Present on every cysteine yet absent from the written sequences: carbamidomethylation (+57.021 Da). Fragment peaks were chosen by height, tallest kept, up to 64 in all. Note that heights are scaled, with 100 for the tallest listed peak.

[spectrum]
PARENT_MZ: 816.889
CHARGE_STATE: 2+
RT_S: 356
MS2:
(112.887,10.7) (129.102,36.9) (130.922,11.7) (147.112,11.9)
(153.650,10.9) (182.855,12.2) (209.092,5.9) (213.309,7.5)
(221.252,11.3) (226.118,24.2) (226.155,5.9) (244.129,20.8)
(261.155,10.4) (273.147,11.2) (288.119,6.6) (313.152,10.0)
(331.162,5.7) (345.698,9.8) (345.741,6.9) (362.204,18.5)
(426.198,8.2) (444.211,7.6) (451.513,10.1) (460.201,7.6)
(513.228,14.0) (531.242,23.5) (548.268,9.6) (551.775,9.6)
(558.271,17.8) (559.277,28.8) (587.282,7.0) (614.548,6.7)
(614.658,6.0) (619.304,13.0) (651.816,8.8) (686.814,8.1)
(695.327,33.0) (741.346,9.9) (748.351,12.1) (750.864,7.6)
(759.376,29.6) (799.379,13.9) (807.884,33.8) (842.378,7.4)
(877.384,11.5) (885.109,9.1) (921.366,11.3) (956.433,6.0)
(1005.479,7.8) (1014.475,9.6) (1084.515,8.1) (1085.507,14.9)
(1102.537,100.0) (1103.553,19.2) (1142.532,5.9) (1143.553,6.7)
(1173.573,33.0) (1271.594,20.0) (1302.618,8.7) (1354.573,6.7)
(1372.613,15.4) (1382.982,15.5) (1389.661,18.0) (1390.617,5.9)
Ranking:
1. DKSEAPKEEAGETNK [0.99]
Modifications: none
Elemental formula: C66H109N19O29
Monoisotopic mass: 1631.7639 Da
Intensity explained: 68%
Protein: Heat shock protein 42 (HSP42, Q12329)
Species: Saccharomyces cerevisiae
Precursor neutral mass: 1631.763 Da
Order taken from the database: none
Fragment assignments: y1-H2O = 129.102; y1 = 147.112; b2-H2O = 226.118; internal PK = 226.155; b2 = 244.129; y2 = 261.155; internal SEA = 288.119; b3-H2O = 313.152; b3 = 331.162; y3 = 362.204; b4 = 460.201; b5-H2O = 513.228; b5 = 531.242; y5 = 548.268; y10 2+ = 551.775; y11 2+ = 587.282; y6 = 619.304; y12 2+ = 651.816; b13 2+ = 686.814; y13 2+ = 695.327; y7 = 748.351; y14-NH3 2+ = 750.864; y14 2+ = 759.376; parent-H2O 2+ = 807.884; y8 = 877.384; y9 = 1005.479; b9 = 1014.475; y10-H2O = 1084.515; b10 = 1085.507; y10 = 1102.537; b11 = 1142.532; y11 = 1173.573; b12 = 1271.594; y12 = 1302.618; b13 = 1372.613; y13 = 1389.661

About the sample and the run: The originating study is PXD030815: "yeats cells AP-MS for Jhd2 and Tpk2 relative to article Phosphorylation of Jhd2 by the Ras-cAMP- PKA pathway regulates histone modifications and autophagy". Species sampled: Saccharomyces cerevisiae. The sample: material: affinity-purified protein complexes from cell lysate; medium: YPD rich medium; time: grown to OD600 1.0; extract: anti-FLAG or IgG bead affinity purification, on-bead trypsin digest. Enzymatic digestion was performed using trypsin. The spectra come from Q Exactive HF, and fragmentation was by HCD.